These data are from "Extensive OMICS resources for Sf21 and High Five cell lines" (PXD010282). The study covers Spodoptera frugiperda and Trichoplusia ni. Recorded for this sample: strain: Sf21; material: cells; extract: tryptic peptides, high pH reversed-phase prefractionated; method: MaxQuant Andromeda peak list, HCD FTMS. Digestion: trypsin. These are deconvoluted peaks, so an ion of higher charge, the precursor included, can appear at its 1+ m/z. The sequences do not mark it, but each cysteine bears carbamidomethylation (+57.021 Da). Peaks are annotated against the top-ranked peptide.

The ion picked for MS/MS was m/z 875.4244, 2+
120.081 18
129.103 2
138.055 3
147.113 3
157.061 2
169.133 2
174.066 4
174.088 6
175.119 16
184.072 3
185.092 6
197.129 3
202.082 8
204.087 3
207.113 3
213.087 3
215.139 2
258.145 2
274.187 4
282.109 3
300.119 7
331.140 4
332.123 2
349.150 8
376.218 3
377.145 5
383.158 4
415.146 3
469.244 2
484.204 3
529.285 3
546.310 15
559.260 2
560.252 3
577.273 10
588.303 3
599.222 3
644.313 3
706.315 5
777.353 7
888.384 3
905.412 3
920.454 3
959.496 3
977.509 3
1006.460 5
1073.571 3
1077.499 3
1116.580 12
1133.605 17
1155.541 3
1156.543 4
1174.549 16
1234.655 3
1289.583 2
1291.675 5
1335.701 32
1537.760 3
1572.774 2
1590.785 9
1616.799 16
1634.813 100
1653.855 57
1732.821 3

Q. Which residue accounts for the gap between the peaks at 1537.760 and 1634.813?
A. Gap of 97.053 observed, consistent with residue mass 97.053 for proline (P).

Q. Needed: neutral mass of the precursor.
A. Neutral mass = 2 × (m/z − 1.00728) = 1748.834 Da.

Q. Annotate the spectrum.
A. {"175.119": "y1 +R", "546.310": "y4 +TNR", "469.244": "y7 2+ +YID", "1133.605": "y9 +PV", "1234.655": "y10 +T", "1335.701": "y11 +T", "1537.760": "y13 +SD", "1634.813": "y14 +P", "213.087": "b2 +DP", "300.119": "b3 +S", "415.146": "b4 +D", "529.285": "y4-NH3", "644.313": "y5-NH3", "920.454": "y7-NH3", "1116.580": "y9-NH3", "1616.799": "y14-H2O", "282.109": "b3-H2O", "185.092": "a2", "169.133": "int(PV-CO)", "197.129": "int(PV)", "588.303": "int(PVYID)"}

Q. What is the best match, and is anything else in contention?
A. DPSDTTPVYIDTNRR
Confidence: 99%

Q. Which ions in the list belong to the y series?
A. y1, y4, y7, y9, y10, y11, y13 and y14.